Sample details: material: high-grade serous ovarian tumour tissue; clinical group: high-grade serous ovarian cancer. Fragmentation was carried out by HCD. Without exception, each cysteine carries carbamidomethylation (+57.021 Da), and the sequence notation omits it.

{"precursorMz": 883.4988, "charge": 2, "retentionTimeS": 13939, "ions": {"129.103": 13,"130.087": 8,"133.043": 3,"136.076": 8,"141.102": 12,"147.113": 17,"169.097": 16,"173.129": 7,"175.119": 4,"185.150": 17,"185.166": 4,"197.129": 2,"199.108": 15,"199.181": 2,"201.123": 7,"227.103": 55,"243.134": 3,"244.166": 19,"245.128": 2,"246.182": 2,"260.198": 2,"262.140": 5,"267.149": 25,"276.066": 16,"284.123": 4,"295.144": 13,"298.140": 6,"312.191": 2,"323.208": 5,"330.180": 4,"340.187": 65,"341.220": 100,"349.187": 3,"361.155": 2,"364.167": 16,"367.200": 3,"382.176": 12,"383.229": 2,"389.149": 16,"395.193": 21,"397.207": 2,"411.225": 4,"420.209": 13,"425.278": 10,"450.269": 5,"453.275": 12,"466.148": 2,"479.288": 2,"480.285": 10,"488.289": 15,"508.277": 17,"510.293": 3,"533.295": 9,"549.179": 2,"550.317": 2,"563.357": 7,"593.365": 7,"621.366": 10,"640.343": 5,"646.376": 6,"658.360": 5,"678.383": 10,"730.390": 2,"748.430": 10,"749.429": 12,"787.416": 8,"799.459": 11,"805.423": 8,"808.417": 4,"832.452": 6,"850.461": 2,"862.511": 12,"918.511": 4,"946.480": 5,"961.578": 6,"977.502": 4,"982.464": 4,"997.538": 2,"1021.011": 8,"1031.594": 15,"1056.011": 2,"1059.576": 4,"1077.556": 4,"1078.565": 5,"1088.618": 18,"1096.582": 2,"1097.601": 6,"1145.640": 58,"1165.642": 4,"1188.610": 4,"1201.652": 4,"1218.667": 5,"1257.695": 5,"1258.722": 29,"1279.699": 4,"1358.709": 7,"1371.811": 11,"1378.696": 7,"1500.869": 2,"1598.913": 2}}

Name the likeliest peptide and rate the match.
PAPELLGGPSVFLFPPK
Estimated probability: 0.99

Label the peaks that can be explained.
129.103 [y1-H2O], 130.087 [y1-NH3], 141.102 [a2], 147.113 [y1], 169.097 [b2], 199.108 [PE-CO internal], 227.103 [PE internal], 243.134 [EL internal], 244.166 [y2], 245.128 [FP internal], 298.140 [APE internal], 323.208 [y3-H2O], 340.187 [PEL internal], 341.220 [y3], 367.200 [a4], 395.193 [b4], 411.225 [APEL internal], 453.275 [PELL internal], 480.285 [a5], 488.289 [y4], 508.277 [b5], 510.293 [PELLG internal], 593.365 [a6], 621.366 [b6], 678.383 [b7], 799.459 [y15²⁺], 832.452 [b9], 1031.594 [y9], 1088.618 [y10], 1145.640 [y11], 1258.722 [y12], 1371.811 [y13]

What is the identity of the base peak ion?
You are looking at y3 at m/z 341.220, which corresponds to the last 3 residues (PPK), charge 1+.

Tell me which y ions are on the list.
y1, y2, y3, y4, y9, y10, y11, y12, y13 and y15.

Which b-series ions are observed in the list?
b2, b4, b5, b6, b7 and b9.